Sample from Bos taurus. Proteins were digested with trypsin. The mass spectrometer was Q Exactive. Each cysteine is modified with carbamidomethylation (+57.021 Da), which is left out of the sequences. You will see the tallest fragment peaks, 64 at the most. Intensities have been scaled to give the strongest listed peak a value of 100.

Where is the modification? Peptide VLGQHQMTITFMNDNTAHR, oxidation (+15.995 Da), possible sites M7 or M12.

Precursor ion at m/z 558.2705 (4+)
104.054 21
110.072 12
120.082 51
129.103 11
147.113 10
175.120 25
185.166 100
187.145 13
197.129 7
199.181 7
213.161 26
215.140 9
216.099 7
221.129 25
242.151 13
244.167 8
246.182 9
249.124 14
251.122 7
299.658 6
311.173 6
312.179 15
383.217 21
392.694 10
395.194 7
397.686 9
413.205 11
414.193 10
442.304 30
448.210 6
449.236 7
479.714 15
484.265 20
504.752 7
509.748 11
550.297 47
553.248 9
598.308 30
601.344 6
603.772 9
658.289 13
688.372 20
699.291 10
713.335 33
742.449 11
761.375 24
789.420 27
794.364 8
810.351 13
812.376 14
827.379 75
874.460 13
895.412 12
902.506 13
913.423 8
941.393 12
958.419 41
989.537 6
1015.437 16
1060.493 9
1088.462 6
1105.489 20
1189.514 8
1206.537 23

Compatible with y8 at 958.419, y9 at 1105.489 and y10 at 1206.537: M7. Not compatible: M12. VLGQHQM[Oxidation]TITFMNDNTAHR, modified at M7.

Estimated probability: 98%
Fragment ions: 104.054 (imm(M)), 110.072 (imm(H)), 120.082 (imm(F)), 175.120 (y1), 185.166 (a2), 187.145 (int(TI-CO)), 197.129 (int(TI-H2O)), 213.161 (b2), 215.140 (int(TI)), 216.099 (int(NT)), 221.129 (int(TF-CO)), 249.124 (int(TF)), 299.658 (y5++), 312.179 (y2), 383.217 (y3), 414.193 (y7++), 479.714 (y8++), 484.265 (y4), 553.248 (y9++), 598.308 (y5), 603.772 (y10++), 713.335 (y6), 810.351 (y7-NH3), 827.379 (y7), 941.393 (y8-NH3), 958.419 (y8), 1088.462 (y9-NH3), 1105.489 (y9), 1189.514 (y10-NH3), 1206.537 (y10)